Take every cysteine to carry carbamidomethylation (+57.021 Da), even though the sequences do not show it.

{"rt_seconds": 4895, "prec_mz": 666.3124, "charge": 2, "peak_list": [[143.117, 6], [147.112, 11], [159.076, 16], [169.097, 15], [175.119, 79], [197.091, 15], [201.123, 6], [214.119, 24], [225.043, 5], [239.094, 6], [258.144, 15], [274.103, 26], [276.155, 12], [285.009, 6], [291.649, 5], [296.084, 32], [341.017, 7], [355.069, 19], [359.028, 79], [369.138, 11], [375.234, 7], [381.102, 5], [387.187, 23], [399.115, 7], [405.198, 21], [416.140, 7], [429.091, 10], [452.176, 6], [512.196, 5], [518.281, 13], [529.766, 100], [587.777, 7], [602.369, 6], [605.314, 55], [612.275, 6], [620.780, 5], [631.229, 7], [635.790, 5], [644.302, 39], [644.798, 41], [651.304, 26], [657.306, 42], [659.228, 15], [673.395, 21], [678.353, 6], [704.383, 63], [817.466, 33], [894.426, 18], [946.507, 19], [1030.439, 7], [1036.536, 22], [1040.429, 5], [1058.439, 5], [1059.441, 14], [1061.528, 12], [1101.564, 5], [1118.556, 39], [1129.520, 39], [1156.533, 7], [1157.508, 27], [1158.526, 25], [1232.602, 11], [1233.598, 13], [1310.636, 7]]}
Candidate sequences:
1. SADFSEAVQTVR with a sodium ion in place of a proton (+21.982 Da) (unlocalised), probability 90%
Protein match: Major outer membrane protein (Bd0427, Q6MQN4) | Residues: 90-101
Peak identities: y1 at 175.119, prec-H2O(2+) at 657.306, b3 at 296.084, b11 at 1157.508, int. SEAV at 387.187, y9 at 1036.536, y6 at 673.395, b2 at 159.076, b6 at 659.228, a6 at 631.229, a10 at 1030.439, y10-NH3 at 1156.533, y3 at 375.234, y5 at 602.369, b10 at 1058.439, b10-H2O at 1040.429

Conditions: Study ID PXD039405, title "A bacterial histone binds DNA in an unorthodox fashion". Recorded for this sample: organism: Bdellovibrio bacteriovorus; material: cells; extract: whole cell extract; method: Q Exactive, HCD, 120 min gradient. Proteins were cut into peptides with trypsin. Spectra were acquired by HCD fragmentation.